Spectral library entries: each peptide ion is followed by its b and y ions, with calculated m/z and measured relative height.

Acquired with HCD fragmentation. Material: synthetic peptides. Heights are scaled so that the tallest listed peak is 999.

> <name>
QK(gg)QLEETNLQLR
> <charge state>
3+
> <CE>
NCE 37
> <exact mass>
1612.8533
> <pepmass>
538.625
idx	m/z	Abund	ion
1	175.12	539	y1
2	288.20	440	y2
3	371.20	220	b2
4	416.26	799	y3
5	499.26	240	b3
6	529.35	849	y4
7	612.35	60	b4
8	643.39	999	y5
9	741.39	70	b5
10	744.44	719	y6
11	870.43	40	b6
12	873.48	500	y7
13	1002.52	70	y8
$$$$

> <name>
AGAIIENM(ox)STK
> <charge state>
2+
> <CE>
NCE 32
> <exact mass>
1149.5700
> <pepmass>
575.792
idx	m/z	Abund	ion
1	129.07	170	b2
2	147.11	60	y1
3	200.10	689	b3
4	248.16	40	y2
5	313.19	360	b4
6	335.19	80	y3
7	419.70	60	y7++
8	426.27	20	b5
9	476.24	30	y8++
10	482.23	60	y4
11	596.27	230	y5
12	725.31	699	y6
13	838.40	999	y7
14	951.48	140	y8
15	1022.52	20	y9
16	1079.54	20	y10
$$$$

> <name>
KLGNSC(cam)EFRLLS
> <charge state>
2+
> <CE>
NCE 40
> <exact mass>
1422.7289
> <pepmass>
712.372
idx	m/z	Abund	ion
1	106.05	207	y1
2	219.13	138	y2
3	242.19	241	b2
4	299.21	172	b3
5	488.32	138	y4
6	546.77	138	b9++
7	635.39	482	y5
8	659.85	34	b11++
9	764.43	138	y6
10	924.46	241	y7
11	936.42	172	b8
12	1011.49	344	y8
13	1125.54	172	y9
14	1182.56	999	y10
15	1295.64	379	y11
$$$$

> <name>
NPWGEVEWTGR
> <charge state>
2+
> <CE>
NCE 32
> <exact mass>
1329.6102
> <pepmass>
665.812
idx	m/z	Abund	ion
1	175.12	120	y1
2	212.10	80	b2
3	232.14	60	y2
4	333.19	110	y3
5	398.18	160	b3
6	455.20	30	b4
7	519.27	240	y4
8	560.26	20	y9++
9	584.25	30	b5
10	608.79	160	y10++
11	648.31	320	y5
12	747.38	290	y6
13	876.42	140	y7
14	933.44	999	y8
15	1119.52	330	y9
$$$$

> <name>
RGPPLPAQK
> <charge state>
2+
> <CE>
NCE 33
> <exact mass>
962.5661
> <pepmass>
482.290
idx	m/z	Abund	ion
1	147.11	220	y1
2	204.62	20	b4++
3	214.13	30	b2
4	261.16	20	b5++
5	275.17	90	y2
6	309.69	80	b6++
7	311.18	50	b3
8	345.21	20	b7++
9	346.21	40	y3
10	408.24	40	b4
11	443.26	210	y4
12	521.32	999	b5
13	618.37	30	b6
14	689.41	470	b7
15	750.45	30	y7
16	807.47	20	y8
17	817.47	220	b8
$$$$

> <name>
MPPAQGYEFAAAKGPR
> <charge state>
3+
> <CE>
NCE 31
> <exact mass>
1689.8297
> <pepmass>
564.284
idx	m/z	Abund	ion
1	175.12	100	y1
2	229.10	110	b2
3	229.15	20	y4++
4	264.67	30	y5++
5	272.17	30	y2
6	300.18	60	y6++
7	326.15	40	b3
8	329.19	180	y3
9	335.70	30	y7++
10	409.24	40	y8++
11	457.29	120	y4
12	473.76	20	y9++
13	528.33	140	y5
14	555.29	90	y10++
15	583.80	110	y11++
16	599.36	220	y6
17	647.83	150	y12++
18	670.40	180	y7
19	683.35	140	y13++
20	731.88	999	y14++
21	780.40	380	y15++
22	817.47	150	y8
23	874.38	50	b8
24	946.51	130	y9
25	1109.57	40	y10
26	1166.60	120	y11
27	1294.65	20	y12
$$$$

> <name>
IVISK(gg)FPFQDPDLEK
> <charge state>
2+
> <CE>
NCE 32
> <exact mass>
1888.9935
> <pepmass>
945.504
idx	m/z	Abund	ion
1	147.11	40	y1
2	213.16	360	b2
3	276.16	60	y2
4	326.24	50	b3
5	389.24	60	y3
6	413.28	30	b4
7	504.27	40	y4
8	601.32	629	y5
9	655.41	40	b5
10	716.35	120	y6
11	782.89	20	y12++
12	802.48	90	b6
13	839.43	20	y13++
14	844.40	90	y7
15	991.47	80	y8
16	1088.53	999	y9
17	1235.59	370	y10
18	1477.73	50	y11
19	1564.76	110	y12
20	1677.85	20	y13
$$$$